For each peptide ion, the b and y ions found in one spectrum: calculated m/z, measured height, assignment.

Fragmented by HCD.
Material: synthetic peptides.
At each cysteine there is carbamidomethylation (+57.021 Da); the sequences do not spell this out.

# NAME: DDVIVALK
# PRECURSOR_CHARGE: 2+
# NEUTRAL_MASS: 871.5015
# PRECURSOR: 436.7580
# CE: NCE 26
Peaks
757.482 4 <y7>
642.455 55 <y6>
543.386 100 <y5>
443.214 4 <b4>
430.302 48 <y4>
331.234 21 <y3>
330.130 23 <b3>
321.731 4 <y6^2>
260.197 12 <y2>
231.061 41 <b2>
147.113 9 <y1>
$$$$

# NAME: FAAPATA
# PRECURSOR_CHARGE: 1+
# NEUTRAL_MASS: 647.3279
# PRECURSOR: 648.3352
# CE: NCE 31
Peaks
430.230 23 <y5>
387.203 13 <b4>
359.193 100 <y4>
290.150 8 <b3>
262.140 8 <y3>
219.113 33 <b2>
191.103 34 <y2>
$$$$

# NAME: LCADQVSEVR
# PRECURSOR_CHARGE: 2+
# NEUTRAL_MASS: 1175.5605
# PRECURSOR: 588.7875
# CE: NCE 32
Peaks
1063.484 17 <y9>
903.453 100 <y8>
832.416 39 <y7>
717.389 29 <y6>
687.313 6 <b6>
588.245 3 <b5>
532.245 7 <y9^2>
490.262 29 <y4>
460.186 4 <b4>
345.159 10 <b3>
274.187 17 <y2>
274.122 36 <b2>
175.119 31 <y1>
$$$$

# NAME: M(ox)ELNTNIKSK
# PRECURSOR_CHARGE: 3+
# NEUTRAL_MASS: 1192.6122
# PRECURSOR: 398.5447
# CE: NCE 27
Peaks
804.457 39 <y7>
690.414 58 <y6>
605.260 9 <b5>
589.367 52 <y5>
523.796 10 <y9^2>
504.212 18 <b4>
475.324 100 <y4>
459.274 64 <y8^2>
402.732 90 <y7^2>
390.169 30 <b3>
362.240 97 <y3>
345.711 42 <y6^2>
295.187 10 <y5^2>
277.085 40 <b2>
238.166 18 <y4^2>
234.145 99 <y2>
147.113 30 <y1>
$$$$

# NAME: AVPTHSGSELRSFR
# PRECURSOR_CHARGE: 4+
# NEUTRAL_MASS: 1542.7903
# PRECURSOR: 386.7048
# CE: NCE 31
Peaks
1038.533 1 <y9>
678.405 1 <y5>
638.823 39 <y11^2>
588.299 56 <y10^2>
519.770 100 <y9^2>
506.272 1 <b5>
476.254 28 <y8^2>
458.569 14 <y12^3>
447.743 4 <y7^2>
426.218 17 <y11^3>
409.219 7 <y3>
404.227 1 <y6^2>
392.535 45 <y10^3>
339.706 42 <y5^2>
322.187 2 <y2>
175.119 10 <y1>
171.113 30 <b2>
$$$$

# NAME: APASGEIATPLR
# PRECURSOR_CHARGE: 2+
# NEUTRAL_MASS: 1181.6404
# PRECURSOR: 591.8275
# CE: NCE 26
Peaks
1111.611 2 <y11>
1014.558 35 <y10>
943.521 39 <y9>
856.489 26 <y8>
799.467 10 <y7>
798.399 5 <b9>
697.352 8 <b8>
670.425 26 <y6>
626.314 15 <b7>
557.341 42 <y5>
556.309 100 <y11^2>
513.230 15 <b6>
507.783 2 <y10^2>
486.303 20 <y4>
385.256 21 <y3>
384.188 5 <b5>
327.166 13 <b4>
240.134 21 <b3>
175.119 5 <y1>
169.097 29 <b2>
$$$$

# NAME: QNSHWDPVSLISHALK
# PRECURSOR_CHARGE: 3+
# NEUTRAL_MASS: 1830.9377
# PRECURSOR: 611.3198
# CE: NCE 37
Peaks
1064.646 10 <y10>
1051.459 5 <b9>
967.594 8 <y9>
964.427 3 <b8>
868.525 100 <y8>
865.359 15 <b7>
781.493 27 <y7>
768.306 60 <b6>
668.409 63 <y6>
653.279 10 <b5>
555.325 84 <y5>
532.827 3 <y10^2>
468.293 35 <y4>
467.200 11 <b4>
434.766 3 <y8^2>
433.183 13 <b7^2>
391.250 2 <y7^2>
384.657 27 <b6^2>
334.708 5 <y6^2>
331.234 27 <y3>
330.141 3 <b3>
278.166 3 <y5^2>
260.197 11 <y2>
243.109 5 <b2>
234.650 3 <y4^2>
147.113 23 <y1>
$$$$